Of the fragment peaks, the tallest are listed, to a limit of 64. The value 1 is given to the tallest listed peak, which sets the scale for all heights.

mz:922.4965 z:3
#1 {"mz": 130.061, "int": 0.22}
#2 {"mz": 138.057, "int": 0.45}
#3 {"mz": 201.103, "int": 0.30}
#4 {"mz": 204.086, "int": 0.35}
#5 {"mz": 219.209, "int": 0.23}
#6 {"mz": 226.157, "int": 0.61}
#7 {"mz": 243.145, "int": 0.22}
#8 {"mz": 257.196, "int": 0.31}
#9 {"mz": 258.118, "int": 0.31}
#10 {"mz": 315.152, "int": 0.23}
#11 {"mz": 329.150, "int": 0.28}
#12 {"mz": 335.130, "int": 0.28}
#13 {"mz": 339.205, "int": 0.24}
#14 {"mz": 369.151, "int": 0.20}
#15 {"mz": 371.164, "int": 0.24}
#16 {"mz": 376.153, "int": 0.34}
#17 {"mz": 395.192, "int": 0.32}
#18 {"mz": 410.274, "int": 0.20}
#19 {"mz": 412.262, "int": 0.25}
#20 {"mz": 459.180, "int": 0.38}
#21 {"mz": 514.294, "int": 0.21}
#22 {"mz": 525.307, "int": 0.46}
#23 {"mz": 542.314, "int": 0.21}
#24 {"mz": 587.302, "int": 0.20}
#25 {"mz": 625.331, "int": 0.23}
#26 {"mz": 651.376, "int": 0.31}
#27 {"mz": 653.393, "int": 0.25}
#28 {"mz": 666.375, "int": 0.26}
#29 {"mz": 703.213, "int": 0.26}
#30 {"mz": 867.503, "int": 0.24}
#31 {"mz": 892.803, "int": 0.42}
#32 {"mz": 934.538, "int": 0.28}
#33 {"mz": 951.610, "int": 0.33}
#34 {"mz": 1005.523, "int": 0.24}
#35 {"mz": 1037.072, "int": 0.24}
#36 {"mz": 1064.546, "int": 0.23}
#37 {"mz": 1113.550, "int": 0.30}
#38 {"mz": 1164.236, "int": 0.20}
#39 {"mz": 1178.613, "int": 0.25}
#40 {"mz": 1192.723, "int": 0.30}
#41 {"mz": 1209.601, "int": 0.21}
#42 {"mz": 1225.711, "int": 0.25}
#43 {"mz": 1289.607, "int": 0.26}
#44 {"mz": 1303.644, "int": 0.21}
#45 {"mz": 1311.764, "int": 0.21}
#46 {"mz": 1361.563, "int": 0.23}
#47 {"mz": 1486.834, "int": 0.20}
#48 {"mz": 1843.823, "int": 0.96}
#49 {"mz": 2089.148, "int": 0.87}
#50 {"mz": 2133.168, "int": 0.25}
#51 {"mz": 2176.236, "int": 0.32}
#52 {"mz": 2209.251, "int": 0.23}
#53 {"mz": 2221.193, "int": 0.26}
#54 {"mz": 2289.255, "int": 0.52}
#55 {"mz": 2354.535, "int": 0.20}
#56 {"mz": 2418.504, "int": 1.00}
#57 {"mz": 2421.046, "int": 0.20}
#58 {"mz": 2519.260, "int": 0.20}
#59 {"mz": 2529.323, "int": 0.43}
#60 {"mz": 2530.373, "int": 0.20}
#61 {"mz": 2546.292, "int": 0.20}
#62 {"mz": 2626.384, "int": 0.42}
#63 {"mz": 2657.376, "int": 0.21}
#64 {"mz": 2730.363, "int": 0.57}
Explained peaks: y11 at 1289.607, y20²⁺ at 1178.613, b4 at 410.274, b5 at 525.307, b6 at 653.393, b9 at 951.610, b11 at 1192.723, b15²⁺ at 867.503, y3-H2O at 329.150, y4-NH3 at 459.180, b12-H2O at 1311.764, b18-NH3²⁺ at 1037.072, b22-NH3 at 2530.373
Proposed sequence: LPKADKKAVIQHFQEKVESLEQEA
Confidence: 90%
Mods: none; Elemental formula: C123H201N33O39; Precursor mass error: -3.0 ppm; Explained intensity: 18%; Cleavages seen: 7 of 23; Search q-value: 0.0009; Protein's organism: Homo sapiens; Observed mass: 2764.468 Da; Order taken from the database: L1-A4, K7-V9, I10-Q11, H12-F13, Q14-E15, K16-A24

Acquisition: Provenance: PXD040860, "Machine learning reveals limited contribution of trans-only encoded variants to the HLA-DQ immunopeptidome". Source species: Homo sapiens. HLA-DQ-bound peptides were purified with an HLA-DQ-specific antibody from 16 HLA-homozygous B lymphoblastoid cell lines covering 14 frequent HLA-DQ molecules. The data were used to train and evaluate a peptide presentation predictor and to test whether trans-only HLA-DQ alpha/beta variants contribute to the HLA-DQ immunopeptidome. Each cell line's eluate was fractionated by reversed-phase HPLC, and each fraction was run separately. Conditions of this sample: run type: fraction series; strain: IHW09084; material: HLA-homozygous B lymphoblastoid cells; medium: RPMI with 15% fetal bovine serum and sodium pyruvate; extract: HLA-DQ-bound peptides (SPVL3 antibody affinity eluate); fraction: RP-HPLC fraction 23. Digestion protocol: none (no protease). Mass spectrometer: TripleTOF 5600.